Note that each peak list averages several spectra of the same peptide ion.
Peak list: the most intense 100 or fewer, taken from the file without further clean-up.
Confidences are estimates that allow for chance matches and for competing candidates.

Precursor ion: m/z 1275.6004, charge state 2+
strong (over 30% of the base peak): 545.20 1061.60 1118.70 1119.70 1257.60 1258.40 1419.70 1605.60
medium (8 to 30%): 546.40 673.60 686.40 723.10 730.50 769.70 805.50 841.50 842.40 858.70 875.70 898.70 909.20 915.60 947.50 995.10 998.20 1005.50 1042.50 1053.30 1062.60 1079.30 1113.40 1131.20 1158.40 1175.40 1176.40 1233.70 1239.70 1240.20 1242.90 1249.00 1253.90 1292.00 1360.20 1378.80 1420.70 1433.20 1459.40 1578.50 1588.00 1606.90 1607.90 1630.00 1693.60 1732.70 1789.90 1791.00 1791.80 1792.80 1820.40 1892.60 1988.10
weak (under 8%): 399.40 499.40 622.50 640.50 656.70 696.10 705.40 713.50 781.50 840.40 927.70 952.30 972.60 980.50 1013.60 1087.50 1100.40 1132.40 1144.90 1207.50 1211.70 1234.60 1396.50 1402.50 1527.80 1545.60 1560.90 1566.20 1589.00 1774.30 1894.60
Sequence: EAIDAGTTWWEGDLFQGKPDWK - 99%
Modifications: none | Calculated monoisotopic mass: 2549.1863 Da | Protein's organism: Escherichia coli | Stretches of unproven order: E1-D4, A5-T8, E11-G12, F15-Q16, G17-K18, P19-K22
Peak identities: 1061.60: y18++ | 1118.70: y9 | 545.20: y4 | 1119.70: y9 13C | 1419.70: y12 | 1605.60: y13 | 1791.80: y14 | 1005.50: y8 | 730.50: y6 | 1113.40: b10-H2O | 1792.80: y14 13C | 1233.70: y10 | 1420.70: y12 13C | 1234.60: y10 13C | 1527.80: b14-H2O | 840.40: y7-H2O | 640.50: b7-H2O | 1402.50: y12-NH3 | 1545.60: b14 | 713.50: y6-NH3

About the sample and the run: Sample species: Escherichia coli. Ion dissociation was performed by CID. Fragment m/z values are accurate only to about 0.5.